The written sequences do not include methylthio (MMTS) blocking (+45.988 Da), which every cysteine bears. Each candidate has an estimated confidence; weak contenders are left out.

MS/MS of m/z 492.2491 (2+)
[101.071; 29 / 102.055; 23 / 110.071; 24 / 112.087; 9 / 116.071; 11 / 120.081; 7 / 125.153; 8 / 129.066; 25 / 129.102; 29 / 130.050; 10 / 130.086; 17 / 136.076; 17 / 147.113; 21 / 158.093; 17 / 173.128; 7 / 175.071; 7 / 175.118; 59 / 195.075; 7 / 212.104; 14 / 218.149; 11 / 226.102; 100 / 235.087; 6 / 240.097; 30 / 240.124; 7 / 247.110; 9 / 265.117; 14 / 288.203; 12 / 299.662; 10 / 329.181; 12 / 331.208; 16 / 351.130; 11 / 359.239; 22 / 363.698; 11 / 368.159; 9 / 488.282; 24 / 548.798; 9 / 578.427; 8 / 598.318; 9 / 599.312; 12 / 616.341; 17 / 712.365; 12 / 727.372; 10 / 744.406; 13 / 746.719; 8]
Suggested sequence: (pyro)-QQQQEALR (secure)
Formula: C40H66N14O15; Calculated monoisotopic mass: 982.4832 Da; Precursor mass error: +0.4 ppm; Explained intensity: 43%; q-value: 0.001; From protein: GRB10-interacting GYF protein 2 (GIGYF2, Q6Y7W6); Protein positions: 900-907; Organism: Homo sapiens; Residues the ladder does not order: Q1-Q2
Marked peaks:
| m/z | ion |
|---|---|
| 175.118 | y(1) +R |
| 288.203 | y(2) +L |
| 359.239 | y(3) +A |
| 488.282 | y(4) +E |
| 616.341 | y(5) +Q |
| 744.406 | y(6) +Q |
| 240.097 | b(2) +(pyro)-QQ |
| 368.159 | b(3) +Q |
| 158.093 | y(1)-NH3 |
| 599.312 | y(5)-NH3 |
| 727.372 | y(6)-NH3 |
| 363.698 | y(6)-H2O++ |
| 351.130 | b(3)-NH3 |
| 212.104 | a(2) |
| 101.071 | imm(Q) |
| 102.055 | imm(E) |
| 112.087 | imm(R-NH3) |

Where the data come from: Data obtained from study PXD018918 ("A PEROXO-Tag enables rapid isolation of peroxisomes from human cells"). The biological source of the sample is Homo sapiens. Sample details: strain: HEK293T; material: whole-cell lysate; extract: none (whole-cell digest); pool: Control-PEROXO and HA-PEROXO cells combined, high pH fractionated. The protease here was trypsin. Acquisition was done on Q Exactive HF-X.